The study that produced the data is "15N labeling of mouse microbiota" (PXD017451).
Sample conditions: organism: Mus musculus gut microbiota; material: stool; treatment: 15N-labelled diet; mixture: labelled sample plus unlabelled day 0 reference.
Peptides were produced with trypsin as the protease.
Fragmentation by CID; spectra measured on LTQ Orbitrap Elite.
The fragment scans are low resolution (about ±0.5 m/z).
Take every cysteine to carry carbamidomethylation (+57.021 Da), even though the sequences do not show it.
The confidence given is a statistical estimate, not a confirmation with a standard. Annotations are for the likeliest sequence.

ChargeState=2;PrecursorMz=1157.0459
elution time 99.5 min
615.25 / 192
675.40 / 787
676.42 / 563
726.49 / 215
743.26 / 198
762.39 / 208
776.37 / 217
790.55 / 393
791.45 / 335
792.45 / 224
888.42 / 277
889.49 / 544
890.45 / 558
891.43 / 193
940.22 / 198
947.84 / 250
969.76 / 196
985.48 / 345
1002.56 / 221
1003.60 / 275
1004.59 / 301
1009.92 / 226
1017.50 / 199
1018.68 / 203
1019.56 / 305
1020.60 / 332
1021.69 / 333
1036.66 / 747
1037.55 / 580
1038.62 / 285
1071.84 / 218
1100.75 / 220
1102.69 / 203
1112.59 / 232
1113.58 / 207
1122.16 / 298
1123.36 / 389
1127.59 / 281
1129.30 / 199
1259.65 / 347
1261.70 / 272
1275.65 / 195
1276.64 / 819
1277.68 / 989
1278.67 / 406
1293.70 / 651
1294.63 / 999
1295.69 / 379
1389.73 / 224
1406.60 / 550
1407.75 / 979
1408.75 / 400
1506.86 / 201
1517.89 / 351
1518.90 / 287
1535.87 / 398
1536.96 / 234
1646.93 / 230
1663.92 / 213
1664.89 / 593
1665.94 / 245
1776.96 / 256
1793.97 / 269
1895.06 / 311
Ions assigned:
| m/z | ion |
|---|---|
| 1277.68 | b11 |
| 675.40 | y5 |
| 1036.66 | y8 |
| 1293.70 | y10 |
| 1037.55 | y8 13C |
| 890.45 | b8-NH3 |
| 1406.60 | y11 |
| 889.49 | y7 or b8-H2O |
| 1278.67 | b11 13C |
| 790.55 | y6 |
| 1259.65 | b11-H2O |
| 1020.60 | b9 |
| 1003.60 | b9-NH3 |
| 947.84 | y15++ |
| 1646.93 | y13-NH3 |
| 1389.73 | y11-NH3 |
| 1002.56 | b9-H2O |
| 1071.84 | y17++ |
| 1663.92 | y13 |
| 762.39 | b7-NH3 |
| 1018.68 | b17++ or y8-H2O |
| 1275.65 | y10-H2O |
| 891.43 | b8-NH3 13C |
Sequence: NGTFTEEQIQEFVDHFIMK
Confidence in the match: secure, 99%
Modifications: none
Molecular formula: C104H153N25O33S
Mass error: -0.5 ppm
Matched intensity: 41%
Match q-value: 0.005
Precursor neutral mass: 2312.077 Da
Residues whose order the peaks leave open: N1-G2, T3-F4, T5-E6, E7-Q8, Q10-E11, F12-V13, H15-K19